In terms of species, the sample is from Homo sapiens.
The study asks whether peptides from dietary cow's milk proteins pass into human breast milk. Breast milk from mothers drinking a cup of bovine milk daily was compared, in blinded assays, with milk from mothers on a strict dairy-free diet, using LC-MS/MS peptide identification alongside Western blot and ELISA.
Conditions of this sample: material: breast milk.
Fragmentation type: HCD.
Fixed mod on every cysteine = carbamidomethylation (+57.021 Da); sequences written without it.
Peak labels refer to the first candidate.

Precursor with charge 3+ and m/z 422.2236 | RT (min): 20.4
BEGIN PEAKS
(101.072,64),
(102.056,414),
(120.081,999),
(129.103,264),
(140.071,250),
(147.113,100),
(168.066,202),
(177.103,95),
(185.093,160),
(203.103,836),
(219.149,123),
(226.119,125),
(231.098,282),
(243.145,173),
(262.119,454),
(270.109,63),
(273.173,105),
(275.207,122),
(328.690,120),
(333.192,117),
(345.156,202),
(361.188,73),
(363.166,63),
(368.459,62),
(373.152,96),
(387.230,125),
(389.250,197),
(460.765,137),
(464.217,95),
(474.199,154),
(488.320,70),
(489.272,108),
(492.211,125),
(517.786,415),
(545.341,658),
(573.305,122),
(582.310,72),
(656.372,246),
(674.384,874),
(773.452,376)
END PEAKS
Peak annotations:
ion	m/z
Imm-E	102.056
Imm-F	120.081
y1-H2O	129.103
y1	147.113
a2	203.103
b2	231.098
internal NK	243.145
internal GGF	262.119
b3-H2O	270.109
y5^2+	273.173
y2	275.207
y6-H2O^2+	328.690
internal GGFV	361.188
y7^2+	387.230
y3	389.250
y8^2+	460.765
a5	464.217
b5-H2O	474.199
y4	488.320
y9^2+	489.272
b5	492.211
y10^2+	517.786
y5	545.341
y11-H2O^2+	573.305
y11^2+	582.310
y6-H2O	656.372
y6	674.384
y7	773.452
Interpretation: TEGGFVEGVNKK - firm, 99%
Formula: C55H89N15O19 | Calculated monoisotopic mass: 1263.6459 Da | Matched intensity: 83% | Bonds covered: 11 of 11 | Observed mass: 1263.649 Da